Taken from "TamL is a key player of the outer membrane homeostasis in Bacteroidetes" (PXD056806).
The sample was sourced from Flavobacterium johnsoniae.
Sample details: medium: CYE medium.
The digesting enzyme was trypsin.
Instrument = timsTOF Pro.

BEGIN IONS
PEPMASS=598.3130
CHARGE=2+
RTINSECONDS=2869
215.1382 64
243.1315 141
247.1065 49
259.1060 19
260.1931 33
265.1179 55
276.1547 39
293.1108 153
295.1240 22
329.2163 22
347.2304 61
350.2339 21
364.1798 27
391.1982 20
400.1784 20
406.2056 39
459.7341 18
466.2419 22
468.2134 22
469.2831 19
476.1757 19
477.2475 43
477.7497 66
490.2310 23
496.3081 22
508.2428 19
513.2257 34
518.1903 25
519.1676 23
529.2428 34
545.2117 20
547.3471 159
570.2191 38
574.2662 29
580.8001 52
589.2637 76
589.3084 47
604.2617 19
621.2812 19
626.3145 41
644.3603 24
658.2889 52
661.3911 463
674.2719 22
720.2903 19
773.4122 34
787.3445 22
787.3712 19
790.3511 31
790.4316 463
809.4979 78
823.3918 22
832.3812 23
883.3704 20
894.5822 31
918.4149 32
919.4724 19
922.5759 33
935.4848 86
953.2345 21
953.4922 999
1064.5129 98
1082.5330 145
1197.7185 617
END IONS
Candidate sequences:
#1 LEYENSLSLK (very high, 99%)
Monoisotopic mass: 1194.6132 Da | Mass error: -1.5 ppm | Explained intensity: 62% | Backbone bonds with an ion: 7 of 9 | Source protein: Cytochrome c oxidase cbb3-type subunit 3 (SAMN05444388_105283, A0A1M7BGB3) | Neutral mass: 1194.611 Da | Stretches of unproven order: S6-L7, L9-K10
Peak labels:
215.1382	a2
243.1315	b2
260.1931	y2
265.1179	int EY-CO
293.1108	int EY
329.2163	y3-H2O
347.2304	y3
477.2475	y8++
547.3471	y5
589.3084	precursor-H2O++
644.3603	y6-NH3
661.3911	y6
773.4122	y7-NH3
790.4316	y7
832.3812	b7-NH3
918.4149	b8-H2O
935.4848	y8-H2O
953.4922	y8
1064.5129	y9-H2O
1082.5330	y9